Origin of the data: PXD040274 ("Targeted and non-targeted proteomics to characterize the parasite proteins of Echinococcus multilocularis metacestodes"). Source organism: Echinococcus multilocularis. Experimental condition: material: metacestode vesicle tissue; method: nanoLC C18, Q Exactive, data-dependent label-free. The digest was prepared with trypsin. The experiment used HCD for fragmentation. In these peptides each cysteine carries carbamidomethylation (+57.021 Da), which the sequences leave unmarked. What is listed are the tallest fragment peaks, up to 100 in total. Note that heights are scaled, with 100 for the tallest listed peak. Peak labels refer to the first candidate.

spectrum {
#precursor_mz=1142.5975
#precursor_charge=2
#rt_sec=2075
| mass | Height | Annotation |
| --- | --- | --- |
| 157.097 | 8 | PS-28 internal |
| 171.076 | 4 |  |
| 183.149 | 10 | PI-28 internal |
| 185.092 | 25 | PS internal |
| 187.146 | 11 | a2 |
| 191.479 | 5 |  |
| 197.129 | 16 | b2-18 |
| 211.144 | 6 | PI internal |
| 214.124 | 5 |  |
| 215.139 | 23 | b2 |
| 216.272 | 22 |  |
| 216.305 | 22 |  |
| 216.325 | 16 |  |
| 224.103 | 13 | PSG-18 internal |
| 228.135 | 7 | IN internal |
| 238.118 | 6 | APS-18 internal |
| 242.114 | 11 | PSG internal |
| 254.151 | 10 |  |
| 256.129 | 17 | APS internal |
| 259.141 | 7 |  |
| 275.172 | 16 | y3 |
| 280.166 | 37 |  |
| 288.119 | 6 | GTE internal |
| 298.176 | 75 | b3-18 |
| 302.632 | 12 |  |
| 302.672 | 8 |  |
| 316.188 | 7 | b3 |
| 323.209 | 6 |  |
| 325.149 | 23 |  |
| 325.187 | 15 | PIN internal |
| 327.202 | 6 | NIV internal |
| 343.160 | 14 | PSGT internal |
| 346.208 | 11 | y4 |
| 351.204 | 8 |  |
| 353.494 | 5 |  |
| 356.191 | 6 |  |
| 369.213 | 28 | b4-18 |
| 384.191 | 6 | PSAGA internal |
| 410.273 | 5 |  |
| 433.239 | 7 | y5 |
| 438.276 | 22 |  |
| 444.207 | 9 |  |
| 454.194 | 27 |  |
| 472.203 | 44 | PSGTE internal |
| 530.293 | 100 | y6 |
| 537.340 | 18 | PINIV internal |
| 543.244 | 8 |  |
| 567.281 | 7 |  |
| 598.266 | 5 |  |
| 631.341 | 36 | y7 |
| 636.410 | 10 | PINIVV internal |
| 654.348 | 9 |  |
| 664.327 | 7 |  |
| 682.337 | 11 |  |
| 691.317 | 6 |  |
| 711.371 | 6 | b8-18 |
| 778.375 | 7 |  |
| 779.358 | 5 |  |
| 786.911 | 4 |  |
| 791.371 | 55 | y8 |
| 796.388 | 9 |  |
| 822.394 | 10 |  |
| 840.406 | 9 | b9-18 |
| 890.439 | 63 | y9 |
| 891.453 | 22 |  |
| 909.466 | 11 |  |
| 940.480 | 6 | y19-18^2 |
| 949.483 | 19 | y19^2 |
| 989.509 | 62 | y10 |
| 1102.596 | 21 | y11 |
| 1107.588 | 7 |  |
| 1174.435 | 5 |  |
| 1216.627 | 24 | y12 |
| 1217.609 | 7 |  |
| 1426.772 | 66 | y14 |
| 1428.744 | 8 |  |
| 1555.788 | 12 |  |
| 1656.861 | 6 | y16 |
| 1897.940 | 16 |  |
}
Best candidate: LTTAPSGTEPINIVVCTPSAGAK, probability 0.99
Elemental formula: C98H166N26O34S
Intensity explained: 67%
Cleavages seen: 15 of 22
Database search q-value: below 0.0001
Protein match: Microtubule associated protein 1S (EmuJ_000346700, A0A068XZZ3)
Residues: 153-175
Protein's organism: Echinococcus multilocularis
Stretches of unproven order: L1-T2, P5-G7, T8-E9, P10-I11, G21-K23